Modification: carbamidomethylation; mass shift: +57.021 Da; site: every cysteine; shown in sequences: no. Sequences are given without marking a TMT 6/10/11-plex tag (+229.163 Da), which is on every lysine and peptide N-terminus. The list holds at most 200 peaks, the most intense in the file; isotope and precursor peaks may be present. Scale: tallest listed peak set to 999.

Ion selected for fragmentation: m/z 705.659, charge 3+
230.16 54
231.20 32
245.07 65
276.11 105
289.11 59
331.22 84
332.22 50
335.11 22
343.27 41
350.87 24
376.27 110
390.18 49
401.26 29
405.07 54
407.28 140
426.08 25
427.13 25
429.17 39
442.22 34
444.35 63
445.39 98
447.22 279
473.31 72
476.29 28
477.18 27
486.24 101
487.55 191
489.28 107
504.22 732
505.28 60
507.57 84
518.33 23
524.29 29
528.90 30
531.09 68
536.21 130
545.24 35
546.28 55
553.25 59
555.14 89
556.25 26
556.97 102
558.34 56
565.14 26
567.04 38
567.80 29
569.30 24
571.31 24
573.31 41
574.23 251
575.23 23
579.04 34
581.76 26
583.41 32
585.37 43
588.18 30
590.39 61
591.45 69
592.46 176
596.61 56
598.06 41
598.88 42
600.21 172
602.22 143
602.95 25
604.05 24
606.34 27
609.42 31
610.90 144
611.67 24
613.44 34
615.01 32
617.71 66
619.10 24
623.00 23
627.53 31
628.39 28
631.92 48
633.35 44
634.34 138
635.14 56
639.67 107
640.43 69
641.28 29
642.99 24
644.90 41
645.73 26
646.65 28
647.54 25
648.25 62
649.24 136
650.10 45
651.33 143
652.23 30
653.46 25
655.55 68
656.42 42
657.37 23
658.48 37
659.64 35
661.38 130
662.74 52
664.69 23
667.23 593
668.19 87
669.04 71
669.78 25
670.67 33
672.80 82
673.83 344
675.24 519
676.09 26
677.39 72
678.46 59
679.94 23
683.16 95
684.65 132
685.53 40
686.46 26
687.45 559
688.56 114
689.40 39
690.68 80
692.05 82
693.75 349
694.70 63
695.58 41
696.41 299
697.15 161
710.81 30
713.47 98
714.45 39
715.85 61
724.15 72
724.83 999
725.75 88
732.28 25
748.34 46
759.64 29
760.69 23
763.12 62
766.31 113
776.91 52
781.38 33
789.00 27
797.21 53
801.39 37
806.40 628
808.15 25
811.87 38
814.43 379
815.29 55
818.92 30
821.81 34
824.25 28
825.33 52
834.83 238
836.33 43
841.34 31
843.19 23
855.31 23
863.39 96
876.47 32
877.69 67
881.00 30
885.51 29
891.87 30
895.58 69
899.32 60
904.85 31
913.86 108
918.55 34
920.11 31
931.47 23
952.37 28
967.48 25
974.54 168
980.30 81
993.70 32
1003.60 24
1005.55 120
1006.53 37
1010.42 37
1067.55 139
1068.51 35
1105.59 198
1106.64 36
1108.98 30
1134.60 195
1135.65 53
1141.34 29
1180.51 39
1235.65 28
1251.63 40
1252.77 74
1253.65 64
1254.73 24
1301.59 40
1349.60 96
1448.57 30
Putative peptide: AGDEVICMDEVYGGTNR
Confidence: almost certain
Modified residues: only the fixed ones; Bond coverage: 12 of 16; Organism: Rattus norvegicus; Precursor neutral mass: 2113.955 Da; Residues the ladder does not order: A1-D3, V5-I6, N16-R17
Ions assigned:
m/z 289.11: y(2)
m/z 390.18: y(3)
m/z 445.39: a(3)
m/z 447.22: y(4)
m/z 473.31: b(3)
m/z 486.24: y(5)-H2O
m/z 504.22: y(5)
m/z 505.28: y(5) iso1
m/z 602.22: b(4)
m/z 610.90: b(9)++
m/z 649.24: y(6)-H2O
m/z 650.10: y(6)-H2O iso1
m/z 651.33: y(11)++
m/z 667.23: y(6)
m/z 668.19: y(6) iso1
m/z 675.24: b(10)++
m/z 724.83: b(11)++
m/z 766.31: y(7)
m/z 806.40: b(12)++
m/z 814.43: b(6)
m/z 815.29: b(6) iso1
m/z 834.83: b(13)++
m/z 863.39: b(14)++
m/z 913.86: b(15)++
m/z 974.54: b(7)
m/z 1010.42: y(9)
m/z 1105.59: b(8)
m/z 1106.64: b(8) iso1
m/z 1301.59: y(11)
m/z 1349.60: b(10)
m/z 1448.57: b(11)

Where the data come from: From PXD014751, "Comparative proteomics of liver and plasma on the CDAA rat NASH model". Source species: Rattus norvegicus. Recorded for this sample: strain: Han Wistar (RjHan:WI); time: 12 weeks on diet; diet: CDAA and CSAA animals mixed in one TMT plex. The peptides come from proteins digested with trypsin. Fragment spectra were generated by CID and measured on Orbitrap Fusion Lumos. Fragment masses are of low resolution, good to about 0.5 m/z.